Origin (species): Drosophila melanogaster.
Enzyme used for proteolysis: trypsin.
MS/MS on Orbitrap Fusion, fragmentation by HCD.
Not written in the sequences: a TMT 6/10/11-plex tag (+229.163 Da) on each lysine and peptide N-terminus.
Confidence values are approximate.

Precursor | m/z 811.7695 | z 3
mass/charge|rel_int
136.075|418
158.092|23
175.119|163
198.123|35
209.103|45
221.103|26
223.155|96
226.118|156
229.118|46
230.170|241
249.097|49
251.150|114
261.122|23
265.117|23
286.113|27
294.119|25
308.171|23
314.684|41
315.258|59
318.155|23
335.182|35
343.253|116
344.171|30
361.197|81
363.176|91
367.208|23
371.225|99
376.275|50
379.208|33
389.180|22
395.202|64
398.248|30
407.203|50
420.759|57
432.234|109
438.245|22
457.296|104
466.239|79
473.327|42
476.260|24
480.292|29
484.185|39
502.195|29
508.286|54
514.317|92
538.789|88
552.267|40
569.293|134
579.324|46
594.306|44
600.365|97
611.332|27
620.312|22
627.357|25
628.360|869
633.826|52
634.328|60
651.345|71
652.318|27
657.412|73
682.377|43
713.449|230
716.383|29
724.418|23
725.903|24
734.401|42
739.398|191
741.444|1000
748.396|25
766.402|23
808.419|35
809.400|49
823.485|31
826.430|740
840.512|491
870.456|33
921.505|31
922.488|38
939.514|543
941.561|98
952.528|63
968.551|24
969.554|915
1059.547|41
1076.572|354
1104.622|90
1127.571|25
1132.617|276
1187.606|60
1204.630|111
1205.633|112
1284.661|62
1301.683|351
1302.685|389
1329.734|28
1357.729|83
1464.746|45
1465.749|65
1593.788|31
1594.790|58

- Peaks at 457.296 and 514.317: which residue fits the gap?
  A difference of 57.021 is observed; it matches glycine (G), residue mass 57.021.

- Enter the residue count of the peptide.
  19 residues.

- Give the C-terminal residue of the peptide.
  Arginine, R.

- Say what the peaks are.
  175.119 (y_1+ +R), 361.197 (y_2+ +W), 432.234 (y_3+ +A), 569.293 (y_4+ +H), 682.377 (y_5+ +L), 739.398 (y_6+ +G), 826.430 (y_7+ +S), 939.514 (y_8+ +L), 1076.572 (y_9+ +H), 538.789 (y_9++), 1204.630 (y_10+ +Q), 1301.683 (y_11+ +P), 651.345 (y_11++), 1464.746 (y_12+ +Y), 1593.788 (y_13+ +E), 343.253 (b_1+ +L), 457.296 (b_2+ +N), 514.317 (b_3+ +G), 628.360 (b_4+ +N), 741.444 (b_5+ +L), 840.512 (b_6+ +V), 969.554 (b_7+ +E), 1132.617 (b_8+ +Y), 1357.729 (b_10+ +PQ), 158.092 (y_1-NH3+), 344.171 (y_2-NH3+), 552.267 (y_4-NH3+), 808.419 (y_7-H2O+), 809.400 (y_7-NH3+), 921.505 (y_8-H2O+), 922.488 (y_8-NH3+), 1059.547 (y_9-NH3+), 1187.606 (y_10-NH3+), 594.306 (y_10-NH3++), 1284.661 (y_11-NH3+), 611.332 (b_4-NH3+), 724.418 (b_5-NH3+), 823.485 (b_6-NH3+), 952.528 (b_7-NH3+), 315.258 (a_1+), 600.365 (a_4+), 713.449 (a_5+), 941.561 (a_7+), 1104.622 (a_8+), 1329.734 (a_10+), 198.123 (internal PQ-CO), 209.103 (internal HA), 223.155 (internal HL-CO), 226.118 (internal PQ), 229.118 (internal VE), 251.150 (internal HL), 261.122 (internal YP), 286.113 (internal NGN), 308.171 (internal GLH), 363.176 (internal PQH), 371.225 (internal LSGL), 379.208 (internal QHL), 389.180 (internal YPQ), 395.202 (internal HLSG), 466.239 (internal QHLS), 476.260 (internal PQHL), 620.312 (internal PQHLSG), 136.075 (Y immonium), 230.170 (tag ion), 1205.633 (y_10+ iso1), 1302.685 (y_11+ iso1), 1465.749 (y_12+ iso1), 1594.790 (y_13+ iso1)

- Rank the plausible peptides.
  LNGNLVEYPQHLSGLHAWR
Posterior probability: 99%